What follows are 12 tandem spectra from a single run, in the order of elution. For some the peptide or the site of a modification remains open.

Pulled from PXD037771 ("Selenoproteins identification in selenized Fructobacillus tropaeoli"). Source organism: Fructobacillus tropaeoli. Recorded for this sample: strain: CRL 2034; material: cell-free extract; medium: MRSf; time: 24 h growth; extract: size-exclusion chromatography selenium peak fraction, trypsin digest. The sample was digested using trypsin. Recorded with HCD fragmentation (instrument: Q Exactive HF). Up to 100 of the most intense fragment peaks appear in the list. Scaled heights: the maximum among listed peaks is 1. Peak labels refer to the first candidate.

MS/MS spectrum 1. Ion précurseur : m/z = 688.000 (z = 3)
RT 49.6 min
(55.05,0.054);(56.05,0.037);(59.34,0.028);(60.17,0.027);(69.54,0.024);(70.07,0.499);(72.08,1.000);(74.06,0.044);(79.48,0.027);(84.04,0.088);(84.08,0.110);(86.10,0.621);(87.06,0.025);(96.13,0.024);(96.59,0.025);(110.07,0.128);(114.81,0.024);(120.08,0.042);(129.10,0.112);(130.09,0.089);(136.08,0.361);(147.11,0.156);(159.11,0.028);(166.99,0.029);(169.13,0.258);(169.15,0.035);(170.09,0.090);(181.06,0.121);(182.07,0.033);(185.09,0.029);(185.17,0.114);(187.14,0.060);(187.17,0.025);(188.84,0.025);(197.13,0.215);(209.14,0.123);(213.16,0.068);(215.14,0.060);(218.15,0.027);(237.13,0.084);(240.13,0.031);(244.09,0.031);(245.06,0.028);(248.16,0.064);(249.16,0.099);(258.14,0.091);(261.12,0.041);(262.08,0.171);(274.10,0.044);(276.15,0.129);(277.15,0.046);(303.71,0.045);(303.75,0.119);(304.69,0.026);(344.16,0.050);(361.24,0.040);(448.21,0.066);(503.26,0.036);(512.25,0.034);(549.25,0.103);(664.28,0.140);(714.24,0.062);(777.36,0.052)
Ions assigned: 70.07 -> immonium P, 72.08 -> immonium V, 74.06 -> y1 2+, 84.04 -> immonium E-H2O, 84.08 -> immonium K-NH3, 86.10 -> immonium L/I, 110.07 -> immonium H, 129.10 -> y1-H2O, 130.09 -> y1-NH3, 136.08 -> immonium Y, 147.11 -> y1, 169.13 -> a2, 197.13 -> b2, 249.16 -> int YI-CO, 258.14 -> y2-H2O, 261.12 -> int M[Oxidation]I, 274.10 -> int GES, 276.15 -> y2, 277.15 -> int YI, 344.16 -> int PVM[Oxidation], 448.21 -> y4, 512.25 -> b10 2+, 549.25 -> y5, 664.28 -> y6, 777.36 -> y7
Interpretation: VPVM[Oxidation]IGHGESVYIDTGDEK - fairly confident, 90%
Intensity explained: 70%
Protein's organism: Fructobacillus tropaeoli
Observed mass: 2060.978 Da
Residues whose order the peaks leave open: V1-P2, V3-S10, V11-Y12, G16-D17

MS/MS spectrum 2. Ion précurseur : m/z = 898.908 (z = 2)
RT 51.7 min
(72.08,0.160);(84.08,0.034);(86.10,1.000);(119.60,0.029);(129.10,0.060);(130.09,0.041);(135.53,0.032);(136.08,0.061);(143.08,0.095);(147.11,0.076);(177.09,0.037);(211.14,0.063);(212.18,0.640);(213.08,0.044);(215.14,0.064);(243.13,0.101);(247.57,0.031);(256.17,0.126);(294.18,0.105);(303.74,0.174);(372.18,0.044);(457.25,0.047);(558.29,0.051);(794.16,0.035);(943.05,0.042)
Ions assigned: 84.08 -> immonium K-NH3, 86.10 -> immonium L/I, 129.10 -> y1-H2O, 130.09 -> y1-NH3, 136.08 -> immonium Y, 143.08 -> b2, 147.11 -> y1, 215.14 -> int IE-CO, 243.13 -> int IE, 256.17 -> b3, 294.18 -> y2, 372.18 -> int IEE, 457.25 -> y3, 558.29 -> y4
Interpretation: AAIEEYDQTM[Oxidation]ATYFK - fairly confident, 90%
Intensity explained: 60%
Protein's organism: Fructobacillus tropaeoli
Observed mass: 1795.801 Da
Residues whose order the peaks leave open: E4-A11

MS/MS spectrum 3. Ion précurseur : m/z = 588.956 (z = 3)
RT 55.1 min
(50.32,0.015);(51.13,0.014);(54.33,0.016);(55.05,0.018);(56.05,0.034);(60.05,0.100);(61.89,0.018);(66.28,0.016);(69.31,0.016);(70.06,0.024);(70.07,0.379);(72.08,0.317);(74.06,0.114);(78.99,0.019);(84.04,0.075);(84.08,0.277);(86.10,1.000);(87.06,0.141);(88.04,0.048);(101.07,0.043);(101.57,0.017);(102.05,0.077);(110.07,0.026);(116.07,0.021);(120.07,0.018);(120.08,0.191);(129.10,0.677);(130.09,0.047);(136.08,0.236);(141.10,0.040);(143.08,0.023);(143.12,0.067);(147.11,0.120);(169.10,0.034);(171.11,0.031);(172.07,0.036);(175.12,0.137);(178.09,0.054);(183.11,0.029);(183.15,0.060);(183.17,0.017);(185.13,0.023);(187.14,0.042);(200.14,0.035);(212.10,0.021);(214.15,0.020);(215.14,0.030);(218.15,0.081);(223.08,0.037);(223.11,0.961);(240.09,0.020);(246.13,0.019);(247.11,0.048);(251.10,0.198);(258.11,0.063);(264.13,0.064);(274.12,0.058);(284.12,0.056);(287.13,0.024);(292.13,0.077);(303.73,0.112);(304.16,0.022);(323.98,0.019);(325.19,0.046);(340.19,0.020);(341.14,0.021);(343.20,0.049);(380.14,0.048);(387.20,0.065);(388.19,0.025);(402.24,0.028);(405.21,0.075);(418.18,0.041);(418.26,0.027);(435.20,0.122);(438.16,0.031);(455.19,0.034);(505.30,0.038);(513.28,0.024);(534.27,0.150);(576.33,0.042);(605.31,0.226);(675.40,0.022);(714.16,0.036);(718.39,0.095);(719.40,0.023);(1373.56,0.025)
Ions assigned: 60.05 -> immonium S, 70.07 -> immonium P, 72.08 -> immonium V, 74.06 -> immonium T, 84.04 -> immonium E-H2O, 86.10 -> immonium L/I, 87.06 -> immonium N, 88.04 -> immonium D, 101.07 -> a1, 102.05 -> immonium E, 136.08 -> immonium Y, 175.12 -> y1, 264.13 -> a2, 274.12 -> b2-H2O, 284.12 -> int PAD, 287.13 -> y2-NH3, 292.13 -> b2, 304.16 -> y2, 341.14 -> int PADG, 387.20 -> b3-H2O, 388.19 -> b3-NH3, 405.21 -> b3, 418.18 -> y3-NH3, 435.20 -> y3, 455.19 -> int PADGN, 534.27 -> y4, 605.31 -> y5, 718.39 -> y6
Interpretation: QYLPADGNSTLAVMER - confident, 99%
Intensity explained: 48%
Protein's organism: Fructobacillus tropaeoli
Observed mass: 1763.846 Da
Residues whose order the peaks leave open: Q1-Y2, P4-T10
Probably mixed in: SYEAGIKPIEVASSIAK, charge 3, m/z 588.32; its peaks: 147.11 -> y1, 218.15 -> y2, 251.10 -> b2, 380.14 -> b3, 418.26 -> y4, 505.30 -> y5, 576.33 -> y6, 675.40 -> y7

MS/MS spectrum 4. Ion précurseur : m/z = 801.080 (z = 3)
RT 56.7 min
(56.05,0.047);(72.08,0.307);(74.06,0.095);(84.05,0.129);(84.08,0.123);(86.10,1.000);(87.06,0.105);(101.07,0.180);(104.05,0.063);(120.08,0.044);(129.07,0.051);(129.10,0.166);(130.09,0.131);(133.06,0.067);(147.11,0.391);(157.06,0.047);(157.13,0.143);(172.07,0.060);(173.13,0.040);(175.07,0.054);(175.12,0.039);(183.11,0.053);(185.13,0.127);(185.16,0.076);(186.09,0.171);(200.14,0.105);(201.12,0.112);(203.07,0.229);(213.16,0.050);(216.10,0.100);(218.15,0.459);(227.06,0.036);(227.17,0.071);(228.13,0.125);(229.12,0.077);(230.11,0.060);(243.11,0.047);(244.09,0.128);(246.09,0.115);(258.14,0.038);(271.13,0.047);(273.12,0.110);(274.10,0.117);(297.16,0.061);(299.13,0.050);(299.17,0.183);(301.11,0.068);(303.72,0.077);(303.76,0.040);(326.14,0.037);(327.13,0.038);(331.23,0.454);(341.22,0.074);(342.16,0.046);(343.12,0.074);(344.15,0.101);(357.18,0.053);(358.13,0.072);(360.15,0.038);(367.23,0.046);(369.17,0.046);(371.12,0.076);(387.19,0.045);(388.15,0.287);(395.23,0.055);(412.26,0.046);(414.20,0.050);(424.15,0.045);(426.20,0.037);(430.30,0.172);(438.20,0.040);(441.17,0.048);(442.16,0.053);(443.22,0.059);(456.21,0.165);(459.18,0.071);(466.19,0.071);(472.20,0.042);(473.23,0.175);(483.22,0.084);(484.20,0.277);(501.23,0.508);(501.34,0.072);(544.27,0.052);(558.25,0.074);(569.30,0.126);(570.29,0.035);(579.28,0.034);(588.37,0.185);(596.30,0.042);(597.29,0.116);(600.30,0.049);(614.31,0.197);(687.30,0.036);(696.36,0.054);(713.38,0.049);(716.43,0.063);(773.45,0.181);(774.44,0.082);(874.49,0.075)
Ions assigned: 72.08 -> immonium V, 74.06 -> y1 2+, 84.05 -> immonium Q-NH3, 84.08 -> immonium K-NH3, 86.10 -> immonium L/I, 87.06 -> immonium N, 101.07 -> immonium Q, 129.07 -> int GA, 129.10 -> y1-H2O, 130.09 -> y1-NH3, 147.11 -> y1, 157.13 -> int LA-CO, 172.07 -> int NG, 175.07 -> a2, 185.13 -> int LA, 185.16 -> int IV-CO, 186.09 -> int AN, 200.14 -> y2-H2O, 201.12 -> y2-NH3, 203.07 -> b2, 213.16 -> int IV, 216.10 -> int TN, 218.15 -> y2, 227.17 -> int LI, 228.13 -> int NL, 229.12 -> int DL, 230.11 -> int QT, 243.11 -> int NGA, 244.09 -> int DQ, 258.14 -> int SAV, 273.12 -> int TNG, 274.10 -> b3, 299.17 -> int ANL, 301.11 -> int DAN, 331.23 -> y3, 341.22 -> int NLI, 357.18 -> int LDQ, 358.13 -> int NGAD, 360.15 -> a4, 371.12 -> b4-NH3, 388.15 -> b4, 412.26 -> int ANLI, 430.30 -> y4, 472.20 -> int DLDQ, 473.23 -> a5, 483.22 -> b5-H2O, 484.20 -> b5-NH3, 501.23 -> b5, 501.34 -> y5, 588.37 -> y6, 596.30 -> b6-H2O, 597.29 -> b6-NH3, 614.31 -> b6, 696.36 -> b7-NH3, 713.38 -> b7, 716.43 -> y7, 773.45 -> y8, 874.49 -> y9
Interpretation: SDANLIVTNGADLDQTGQSAVLAK - confident, 99%
Intensity explained: 78%
Observed mass: 2400.218 Da
Residues whose order the peaks leave open: S1-D2, T8-Q15

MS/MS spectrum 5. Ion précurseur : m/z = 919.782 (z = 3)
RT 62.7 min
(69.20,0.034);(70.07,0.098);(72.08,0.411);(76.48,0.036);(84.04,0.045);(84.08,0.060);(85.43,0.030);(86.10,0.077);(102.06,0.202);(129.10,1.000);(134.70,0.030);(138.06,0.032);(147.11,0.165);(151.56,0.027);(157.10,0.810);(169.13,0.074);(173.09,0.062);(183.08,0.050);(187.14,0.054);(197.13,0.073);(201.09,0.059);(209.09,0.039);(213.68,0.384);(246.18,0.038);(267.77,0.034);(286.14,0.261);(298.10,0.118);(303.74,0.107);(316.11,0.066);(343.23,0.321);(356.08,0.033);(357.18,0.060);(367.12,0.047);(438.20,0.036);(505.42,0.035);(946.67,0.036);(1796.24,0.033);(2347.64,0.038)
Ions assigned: 70.07 -> immonium P, 72.08 -> immonium V, 84.04 -> immonium E-H2O, 84.08 -> immonium K-NH3, 86.10 -> immonium L/I, 102.06 -> immonium E, 129.10 -> a2, 147.11 -> y1, 157.10 -> b2, 169.13 -> int PV-CO, 173.09 -> int EA-CO, 183.08 -> int EA-H2O, 197.13 -> int PV, 201.09 -> int EA, 246.18 -> y2, 286.14 -> b3, 298.10 -> int EAD-H2O, 316.11 -> int EAD, 343.23 -> y3, 357.18 -> b4
Interpretation: GVEADSVTISEDYRPDFMLSTTPVK - fairly confident, 90%
Intensity explained: 79%
Observed mass: 2756.324 Da
Residues whose order the peaks leave open: G1-V2, D5-T22

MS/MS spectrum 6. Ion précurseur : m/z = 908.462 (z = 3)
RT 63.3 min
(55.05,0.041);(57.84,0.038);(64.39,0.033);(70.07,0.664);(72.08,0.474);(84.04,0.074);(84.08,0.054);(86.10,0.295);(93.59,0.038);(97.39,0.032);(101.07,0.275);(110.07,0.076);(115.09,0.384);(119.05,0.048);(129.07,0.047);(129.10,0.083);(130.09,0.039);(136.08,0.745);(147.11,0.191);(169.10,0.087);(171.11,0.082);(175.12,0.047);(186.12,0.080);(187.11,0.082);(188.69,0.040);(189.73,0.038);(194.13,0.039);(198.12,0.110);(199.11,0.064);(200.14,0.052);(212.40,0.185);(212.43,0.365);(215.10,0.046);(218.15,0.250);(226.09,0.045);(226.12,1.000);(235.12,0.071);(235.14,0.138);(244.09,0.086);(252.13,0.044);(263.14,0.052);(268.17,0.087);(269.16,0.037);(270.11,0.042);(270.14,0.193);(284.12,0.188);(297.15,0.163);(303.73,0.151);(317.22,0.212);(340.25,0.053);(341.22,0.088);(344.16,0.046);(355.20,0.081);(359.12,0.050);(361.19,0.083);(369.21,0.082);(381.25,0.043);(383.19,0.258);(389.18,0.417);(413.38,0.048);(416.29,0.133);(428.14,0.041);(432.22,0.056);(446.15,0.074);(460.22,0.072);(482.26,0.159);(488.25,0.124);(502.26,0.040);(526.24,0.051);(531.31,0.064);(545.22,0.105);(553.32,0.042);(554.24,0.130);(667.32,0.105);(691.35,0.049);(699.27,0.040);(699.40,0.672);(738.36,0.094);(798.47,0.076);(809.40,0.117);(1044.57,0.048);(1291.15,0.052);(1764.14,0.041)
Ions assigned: 70.07 -> immonium P, 72.08 -> immonium V, 84.04 -> immonium Q-NH3, 84.08 -> immonium K-NH3, 86.10 -> immonium L/I, 101.07 -> immonium Q, 110.07 -> immonium H, 129.10 -> y1-H2O, 130.09 -> y1-NH3, 136.08 -> immonium Y, 147.11 -> y1, 169.10 -> int AP, 171.11 -> int VA, 187.11 -> a2, 198.12 -> int PQ-CO, 200.14 -> y2-H2O, 215.10 -> b2, 218.15 -> y2, 226.12 -> int PQ, 235.14 -> int YV-CO, 244.09 -> int DQ, 263.14 -> int YV, 268.17 -> int VPA, 284.12 -> int PAD, 297.15 -> int APQ, 317.22 -> y3, 359.12 -> int DDQ, 383.19 -> int VPAD, 389.18 -> int PQY, 416.29 -> y4, 446.15 -> int SDDQ, 460.22 -> int APQY, 482.26 -> int PADVV, 488.25 -> int PQYV, 526.24 -> a5, 531.31 -> y5, 554.24 -> b5, 667.32 -> b6, 691.35 -> b13 2+, 699.40 -> y7, 738.36 -> b7, 798.47 -> y8, 809.40 -> b8
Interpretation: DVAMHIAAIAPQYVSDDQVPADVVAK - confident, 99%
Intensity explained: 73%
Protein's organism: Fructobacillus tropaeoli
Observed mass: 2722.364 Da
Residues whose order the peaks leave open: D1-V2, A3-H5, I9-Y13, V14-Q18, P20-A21

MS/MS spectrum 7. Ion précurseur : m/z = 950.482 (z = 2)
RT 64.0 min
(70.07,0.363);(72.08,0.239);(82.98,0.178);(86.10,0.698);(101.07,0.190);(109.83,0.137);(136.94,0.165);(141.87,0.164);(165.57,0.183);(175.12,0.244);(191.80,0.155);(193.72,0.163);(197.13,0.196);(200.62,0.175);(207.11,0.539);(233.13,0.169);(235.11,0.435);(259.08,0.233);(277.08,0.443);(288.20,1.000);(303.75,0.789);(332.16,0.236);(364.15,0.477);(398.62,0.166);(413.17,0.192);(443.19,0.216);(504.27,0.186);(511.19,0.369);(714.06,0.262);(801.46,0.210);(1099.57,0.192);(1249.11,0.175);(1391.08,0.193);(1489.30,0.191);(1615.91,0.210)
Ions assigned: 70.07 -> immonium P, 72.08 -> immonium V, 86.10 -> immonium L/I, 101.07 -> immonium Q, 175.12 -> y1, 197.13 -> int PV, 207.11 -> a2, 235.11 -> b2, 259.08 -> int EM[Oxidation]-H2O, 277.08 -> int EM[Oxidation], 288.20 -> y2, 332.16 -> int M[Oxidation]IA, 364.15 -> b3, 504.27 -> y4, 511.19 -> b4, 801.46 -> y7
Interpretation: SFEM[Oxidation]IALYQPVTTDLR - fairly confident, 90%
Intensity explained: 60%
Protein's organism: Fructobacillus tropaeoli
Observed mass: 1898.949 Da
Residues whose order the peaks leave open: S1-F2, I5-Q9, P10-T12, T13-D14

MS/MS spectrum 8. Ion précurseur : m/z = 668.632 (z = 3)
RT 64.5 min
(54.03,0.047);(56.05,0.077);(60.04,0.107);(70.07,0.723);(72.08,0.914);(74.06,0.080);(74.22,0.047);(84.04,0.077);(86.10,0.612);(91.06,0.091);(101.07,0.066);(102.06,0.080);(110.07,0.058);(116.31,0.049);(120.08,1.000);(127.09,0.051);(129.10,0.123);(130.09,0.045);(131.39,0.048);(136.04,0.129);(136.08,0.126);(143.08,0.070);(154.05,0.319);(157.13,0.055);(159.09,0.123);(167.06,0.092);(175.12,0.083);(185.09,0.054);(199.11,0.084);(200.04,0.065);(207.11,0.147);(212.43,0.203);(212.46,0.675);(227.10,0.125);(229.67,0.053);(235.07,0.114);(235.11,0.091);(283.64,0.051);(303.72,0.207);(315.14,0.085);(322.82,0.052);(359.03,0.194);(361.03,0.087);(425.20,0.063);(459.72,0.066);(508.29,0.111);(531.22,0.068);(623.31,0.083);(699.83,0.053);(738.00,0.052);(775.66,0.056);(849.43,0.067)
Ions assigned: 60.04 -> a1, 70.07 -> immonium P, 72.08 -> immonium V, 84.04 -> immonium E-H2O, 102.06 -> immonium E, 120.08 -> immonium F, 175.12 -> y1, 185.09 -> int SP, 199.11 -> int PE-CO, 207.11 -> int FS-CO, 227.10 -> int PE, 235.07 -> b2, 235.11 -> int FS, 425.20 -> y7 2+, 459.72 -> y8-H2O 2+, 508.29 -> y4, 531.22 -> int PFGND, 623.31 -> y5
Interpretation: SM[Oxidation]PFGNDGVFSPEDFVSR - fairly confident, 90%
Intensity explained: 49%
Protein's organism: Fructobacillus tropaeoli
Observed mass: 2002.874 Da
Residues whose order the peaks leave open: S1-M2, P3-S11, P12-E13, F15-S17

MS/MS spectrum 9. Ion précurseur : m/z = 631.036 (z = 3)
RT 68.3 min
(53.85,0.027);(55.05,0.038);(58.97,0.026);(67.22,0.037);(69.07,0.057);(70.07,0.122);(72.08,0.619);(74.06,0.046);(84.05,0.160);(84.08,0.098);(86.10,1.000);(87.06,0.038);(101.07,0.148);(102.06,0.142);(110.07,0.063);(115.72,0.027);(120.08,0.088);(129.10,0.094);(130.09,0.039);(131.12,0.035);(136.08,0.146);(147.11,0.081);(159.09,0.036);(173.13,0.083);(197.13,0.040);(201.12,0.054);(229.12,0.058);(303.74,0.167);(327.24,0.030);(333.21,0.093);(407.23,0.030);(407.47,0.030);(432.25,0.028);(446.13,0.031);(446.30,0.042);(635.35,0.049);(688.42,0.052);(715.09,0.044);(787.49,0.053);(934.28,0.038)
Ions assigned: 70.07 -> immonium P, 72.08 -> immonium V, 74.06 -> y1 2+, 84.05 -> immonium E-H2O, 84.08 -> immonium K-NH3, 86.10 -> immonium L/I, 87.06 -> immonium N, 101.07 -> immonium Q, 102.06 -> immonium E, 129.10 -> y1-H2O, 130.09 -> y1-NH3, 147.11 -> y1, 173.13 -> int LS-CO, 197.13 -> b2, 201.12 -> int LS, 229.12 -> int VE, 333.21 -> y3, 446.30 -> y4, 635.35 -> b6, 688.42 -> y6, 787.49 -> y7
Interpretation: VPLPNNVEIQVEILSVK - fairly confident, 90%
Intensity explained: 76%
Protein's organism: Fructobacillus tropaeoli
Observed mass: 1890.086 Da
Residues whose order the peaks leave open: V1-P2, L3-N6, V7-Q10, E12-I13, S15-V16

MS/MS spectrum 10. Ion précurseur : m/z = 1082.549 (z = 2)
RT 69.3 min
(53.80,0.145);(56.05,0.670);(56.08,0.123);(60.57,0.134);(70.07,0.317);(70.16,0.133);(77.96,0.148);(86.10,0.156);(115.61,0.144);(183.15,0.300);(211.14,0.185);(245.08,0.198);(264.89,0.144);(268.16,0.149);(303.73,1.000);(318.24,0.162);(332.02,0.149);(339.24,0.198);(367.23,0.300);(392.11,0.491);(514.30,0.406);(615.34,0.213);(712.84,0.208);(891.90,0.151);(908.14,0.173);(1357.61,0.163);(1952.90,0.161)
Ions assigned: 70.07 -> immonium P, 86.10 -> immonium L/I, 245.08 -> b2, 268.16 -> int PIG, 367.23 -> int PIGV, 392.11 -> b3, 514.30 -> y4, 615.34 -> y5
Interpretation: DEM[Oxidation]PIGVLTVDSIYTPIER - tentative, 60%
Observed mass: 2163.083 Da

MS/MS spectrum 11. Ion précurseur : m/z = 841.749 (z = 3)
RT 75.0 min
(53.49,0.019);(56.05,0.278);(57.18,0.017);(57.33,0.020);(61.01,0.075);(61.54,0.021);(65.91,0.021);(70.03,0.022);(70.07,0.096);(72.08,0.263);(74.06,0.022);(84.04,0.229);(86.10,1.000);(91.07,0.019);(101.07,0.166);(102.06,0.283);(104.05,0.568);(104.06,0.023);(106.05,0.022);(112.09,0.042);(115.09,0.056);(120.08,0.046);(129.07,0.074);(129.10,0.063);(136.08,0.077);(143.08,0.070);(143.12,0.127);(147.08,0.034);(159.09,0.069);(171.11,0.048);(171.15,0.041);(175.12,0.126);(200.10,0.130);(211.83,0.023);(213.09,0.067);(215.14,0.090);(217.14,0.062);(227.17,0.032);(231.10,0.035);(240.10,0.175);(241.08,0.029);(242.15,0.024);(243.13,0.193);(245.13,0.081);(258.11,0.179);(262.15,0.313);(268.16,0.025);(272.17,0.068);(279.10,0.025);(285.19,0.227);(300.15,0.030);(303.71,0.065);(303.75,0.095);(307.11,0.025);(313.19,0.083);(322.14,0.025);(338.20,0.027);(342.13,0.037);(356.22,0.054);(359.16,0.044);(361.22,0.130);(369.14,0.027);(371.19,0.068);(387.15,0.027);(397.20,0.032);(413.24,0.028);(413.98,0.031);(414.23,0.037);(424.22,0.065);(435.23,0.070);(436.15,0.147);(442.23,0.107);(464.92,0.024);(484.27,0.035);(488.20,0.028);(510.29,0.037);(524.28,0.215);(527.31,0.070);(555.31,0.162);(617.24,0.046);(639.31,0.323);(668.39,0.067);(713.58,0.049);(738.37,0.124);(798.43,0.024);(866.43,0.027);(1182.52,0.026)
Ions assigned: 72.08 -> immonium V, 74.06 -> immonium T, 84.04 -> immonium E-H2O, 86.10 -> immonium L/I, 101.07 -> immonium Q, 102.06 -> immonium E, 104.05 -> immonium M, 112.09 -> immonium R-NH3, 115.09 -> a2, 129.07 -> int AG, 136.08 -> immonium Y, 143.08 -> b2, 143.12 -> int GI-CO, 171.11 -> int GI, 175.12 -> y1, 200.10 -> b3, 213.09 -> int ET-H2O, 215.14 -> int IE-CO, 227.17 -> int LI, 231.10 -> int ET, 240.10 -> int EQ-H2O, 242.15 -> int AGI, 243.13 -> int IE, 245.13 -> y2-NH3, 258.11 -> int EQ, 262.15 -> y2, 279.10 -> int DY, 285.19 -> a4, 300.15 -> int GIE, 313.19 -> b4, 338.20 -> int IEL-H2O, 356.22 -> int IEL, 359.16 -> int TEQ, 361.22 -> y3, 369.14 -> int EQE-H2O, 371.19 -> int LEQ, 387.15 -> int EQE, 413.24 -> int GIEL, 414.23 -> a5, 424.22 -> b5-H2O, 442.23 -> b5, 488.20 -> int ETEQ, 524.28 -> y4, 527.31 -> a6, 555.31 -> b6, 639.31 -> y5, 668.39 -> b7, 738.37 -> y6, 866.43 -> y7
Interpretation: AAGIELIETEQEMLEQVDYVSR - confident, 99%
Intensity explained: 78%
Protein's organism: Fructobacillus tropaeoli
Observed mass: 2522.225 Da
Residues whose order the peaks leave open: E8-E15

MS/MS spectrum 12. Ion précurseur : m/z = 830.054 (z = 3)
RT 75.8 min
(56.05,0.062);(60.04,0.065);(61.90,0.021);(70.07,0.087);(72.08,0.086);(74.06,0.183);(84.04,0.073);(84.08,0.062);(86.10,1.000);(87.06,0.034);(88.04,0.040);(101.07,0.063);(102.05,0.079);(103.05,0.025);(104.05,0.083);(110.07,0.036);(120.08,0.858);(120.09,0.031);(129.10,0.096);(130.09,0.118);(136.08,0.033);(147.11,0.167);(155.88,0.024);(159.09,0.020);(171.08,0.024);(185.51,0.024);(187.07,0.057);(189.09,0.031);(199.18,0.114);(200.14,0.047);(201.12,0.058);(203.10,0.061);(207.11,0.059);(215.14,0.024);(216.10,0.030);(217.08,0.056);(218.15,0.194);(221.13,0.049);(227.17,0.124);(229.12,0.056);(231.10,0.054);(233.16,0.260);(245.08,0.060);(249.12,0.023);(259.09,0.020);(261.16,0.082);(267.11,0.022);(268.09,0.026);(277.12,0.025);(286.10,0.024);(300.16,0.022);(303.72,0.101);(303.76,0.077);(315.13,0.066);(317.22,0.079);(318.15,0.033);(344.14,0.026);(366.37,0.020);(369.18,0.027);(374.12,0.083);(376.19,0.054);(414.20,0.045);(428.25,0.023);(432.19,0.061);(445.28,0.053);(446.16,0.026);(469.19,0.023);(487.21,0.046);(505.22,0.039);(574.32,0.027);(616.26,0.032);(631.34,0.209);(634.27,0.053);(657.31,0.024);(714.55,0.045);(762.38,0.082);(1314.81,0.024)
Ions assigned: 60.04 -> immonium S, 72.08 -> immonium V, 74.06 -> y1 2+, 84.04 -> immonium E-H2O, 84.08 -> immonium K-NH3, 86.10 -> immonium L/I, 88.04 -> immonium D, 101.07 -> immonium Q, 102.05 -> immonium E, 104.05 -> immonium M, 120.08 -> immonium F, 129.10 -> y1-H2O, 130.09 -> y1-NH3, 147.11 -> y1, 171.08 -> int TS-H2O, 187.07 -> int AD, 189.09 -> int TS, 200.14 -> y2-H2O, 201.12 -> y2-NH3, 203.10 -> int TE-CO, 217.08 -> int DT, 218.15 -> y2, 221.13 -> int FT-CO, 229.12 -> int DL, 231.10 -> int TE, 233.16 -> a2, 245.08 -> int DE, 249.12 -> int FT, 261.16 -> b2, 315.13 -> int GEQ, 317.22 -> y3, 344.14 -> int DLD, 374.12 -> int DEE, 376.19 -> b3, 414.20 -> int GEQV, 428.25 -> y4-NH3, 445.28 -> y4, 505.22 -> b4, 574.32 -> y5, 616.26 -> b5-H2O, 631.34 -> y6, 634.27 -> b5, 762.38 -> y7
Interpretation: LFDEELADLDTSFTEMGEQVAK - confident, 99%
Intensity explained: 78%
Protein's organism: Fructobacillus tropaeoli
Observed mass: 2487.140 Da
Residues whose order the peaks leave open: L1-F2, L6-E15